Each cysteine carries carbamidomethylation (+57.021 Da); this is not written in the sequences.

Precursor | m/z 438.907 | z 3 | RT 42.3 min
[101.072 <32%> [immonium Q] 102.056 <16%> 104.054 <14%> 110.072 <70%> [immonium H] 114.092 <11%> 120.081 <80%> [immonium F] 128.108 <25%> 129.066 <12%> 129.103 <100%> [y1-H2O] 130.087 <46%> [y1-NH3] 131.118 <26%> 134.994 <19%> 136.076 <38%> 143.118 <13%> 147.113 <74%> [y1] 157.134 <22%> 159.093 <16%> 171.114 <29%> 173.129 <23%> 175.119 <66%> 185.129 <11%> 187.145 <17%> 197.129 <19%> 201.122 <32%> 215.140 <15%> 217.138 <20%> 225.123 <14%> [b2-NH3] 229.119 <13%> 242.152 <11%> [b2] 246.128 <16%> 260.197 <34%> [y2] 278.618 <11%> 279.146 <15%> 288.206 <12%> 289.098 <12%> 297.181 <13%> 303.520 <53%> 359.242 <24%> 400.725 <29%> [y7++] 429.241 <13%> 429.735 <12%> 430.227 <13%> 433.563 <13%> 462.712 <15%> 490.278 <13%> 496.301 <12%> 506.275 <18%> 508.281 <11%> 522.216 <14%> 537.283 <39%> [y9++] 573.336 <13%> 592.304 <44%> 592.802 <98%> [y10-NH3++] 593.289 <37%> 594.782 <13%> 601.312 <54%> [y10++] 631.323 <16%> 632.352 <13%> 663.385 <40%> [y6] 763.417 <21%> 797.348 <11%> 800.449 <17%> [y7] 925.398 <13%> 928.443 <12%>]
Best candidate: IQCLHAGFQLK
How sure: 99%
Next best: none close
Calculated monoisotopic mass: 1313.6914 Da; Share of listed intensity explained: 44%; Backbone bonds with an ion: 6 of 10; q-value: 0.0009; Protein: Protein-arginine kinase (mcsB, A0ABT6T911); Observed mass: 1313.699 Da

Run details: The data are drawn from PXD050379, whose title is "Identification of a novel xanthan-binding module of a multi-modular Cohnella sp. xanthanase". Sample source (organism): Cohnella sp. Recorded for this sample: strain: 56 VKM B-36720; genome: JAZDQE000000000; material: culture supernatant (secretome); extract: in-gel tryptic digest. For digestion, trypsin was used. Which instrument and fragmentation? Q Exactive HF and HCD.